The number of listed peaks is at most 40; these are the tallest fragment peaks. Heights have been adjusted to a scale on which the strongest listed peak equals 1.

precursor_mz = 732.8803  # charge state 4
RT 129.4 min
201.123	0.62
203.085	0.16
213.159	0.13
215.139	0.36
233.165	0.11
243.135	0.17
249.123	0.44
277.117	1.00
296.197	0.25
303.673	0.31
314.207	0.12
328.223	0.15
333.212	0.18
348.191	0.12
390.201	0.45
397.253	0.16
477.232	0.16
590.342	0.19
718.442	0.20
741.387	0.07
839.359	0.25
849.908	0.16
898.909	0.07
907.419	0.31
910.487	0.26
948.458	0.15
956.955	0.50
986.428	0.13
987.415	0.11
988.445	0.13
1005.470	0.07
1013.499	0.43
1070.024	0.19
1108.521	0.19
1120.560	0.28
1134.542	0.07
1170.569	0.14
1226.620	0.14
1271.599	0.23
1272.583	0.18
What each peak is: 333.212 [y3], 590.342 [y6], 718.442 [y7], 1108.521 [y10], 1271.599 [y11], 849.908 [y15²⁺], 907.419 [y16²⁺], 956.955 [y17²⁺], 1013.499 [y18²⁺], 1070.024 [y19²⁺], 1120.560 [y20²⁺], 1226.620 [y22²⁺], 201.123 [b2], 348.191 [b3], 477.232 [b4], 898.909 [y16-NH3²⁺], 213.159 [internal LV], 215.139 [internal TL], 243.135 [internal EL], 249.123 [internal FE-CO], 277.117 [internal FE], 296.197 [internal LVT-H2O], 314.207 [internal LVT], 328.223 [internal TLL], 390.201 [internal LFE]
Possible peptides:
1. SLFELVTLLVDNANKYC[Carbamidomethyl]DDKGTVSVK - 99%
Modifications: carbamidomethylation on C17
Formula: C129H210N32O43S
Bond coverage: 14 of 25
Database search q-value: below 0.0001
Organism: Streptococcus mutans
Measured neutral mass: 2927.492 Da
Order taken from the database: S1-L2, L5-V6, N12-K15, C17-D19, G21-V23, S24-K26

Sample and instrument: The sample derives from Streptococcus mutans serotype C. Conditions of this sample: material: cytoplasmic membrane; medium: Terleckyj defined medium; genotype: wild type. The proteins had been digested by trypsin. What were the spectra measured on? Q Exactive HF.